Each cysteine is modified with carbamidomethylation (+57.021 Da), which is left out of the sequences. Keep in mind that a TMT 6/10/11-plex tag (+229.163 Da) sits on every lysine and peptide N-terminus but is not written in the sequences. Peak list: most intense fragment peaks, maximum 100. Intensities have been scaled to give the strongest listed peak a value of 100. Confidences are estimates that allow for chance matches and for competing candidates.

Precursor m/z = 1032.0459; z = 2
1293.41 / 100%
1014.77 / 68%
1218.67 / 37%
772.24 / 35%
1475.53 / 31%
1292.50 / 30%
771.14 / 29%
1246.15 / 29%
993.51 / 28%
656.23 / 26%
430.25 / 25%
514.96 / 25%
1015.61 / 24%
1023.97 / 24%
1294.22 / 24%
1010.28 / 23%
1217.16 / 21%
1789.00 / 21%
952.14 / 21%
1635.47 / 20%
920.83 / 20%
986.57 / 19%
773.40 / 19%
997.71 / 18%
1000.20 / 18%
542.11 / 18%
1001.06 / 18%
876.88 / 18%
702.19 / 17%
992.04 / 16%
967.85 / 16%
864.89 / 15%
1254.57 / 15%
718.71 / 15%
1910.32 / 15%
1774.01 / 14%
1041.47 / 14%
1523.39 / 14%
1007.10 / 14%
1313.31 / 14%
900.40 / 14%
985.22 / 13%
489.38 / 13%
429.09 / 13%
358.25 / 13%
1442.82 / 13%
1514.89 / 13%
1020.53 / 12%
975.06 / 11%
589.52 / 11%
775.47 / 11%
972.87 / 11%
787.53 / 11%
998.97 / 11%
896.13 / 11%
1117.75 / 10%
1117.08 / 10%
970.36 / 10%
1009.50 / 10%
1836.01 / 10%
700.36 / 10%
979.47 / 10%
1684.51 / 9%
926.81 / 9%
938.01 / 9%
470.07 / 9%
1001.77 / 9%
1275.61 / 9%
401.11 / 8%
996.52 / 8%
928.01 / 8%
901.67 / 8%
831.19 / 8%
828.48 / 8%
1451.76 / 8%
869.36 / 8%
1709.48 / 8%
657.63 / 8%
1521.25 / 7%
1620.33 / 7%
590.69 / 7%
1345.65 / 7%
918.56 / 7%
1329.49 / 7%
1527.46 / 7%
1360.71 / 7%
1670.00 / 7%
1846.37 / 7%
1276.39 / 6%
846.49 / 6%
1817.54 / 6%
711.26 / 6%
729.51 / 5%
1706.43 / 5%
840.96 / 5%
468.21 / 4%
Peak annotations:
mz,ion
1292.50,y12
358.25,b1
429.09,b2
542.11,b3
656.23,b4
771.14,b5
828.48,b6
1345.65,b11
700.36,y6-H2O
1275.61,y12-NH3
1010.28,b8-H2O
401.11,a2
Call: QAINDGVTSTEELSITR
Estimated probability: 98%
Mods: only the fixed ones
Monoisotopic mass: 2062.0745 Da
Intensity explained: 13%
Bonds covered: 7 of 16
Measured neutral mass: 2062.077 Da
Order not shown by the fragments: V7-E11, E12-R17

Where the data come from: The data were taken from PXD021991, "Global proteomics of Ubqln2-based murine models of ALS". Species in the dataset: Homo sapiens and Mus musculus. Sample conditions: material: hippocampus; tmt channels: Ubqln2 knockout and wild type littermates mixed; method: TMT10-plex SPS-MS3, Orbitrap Fusion; fraction: 8. Peptides were generated by digestion with trypsin. Acquired with CID fragmentation. The fragment scans are low resolution (about ±0.5 m/z).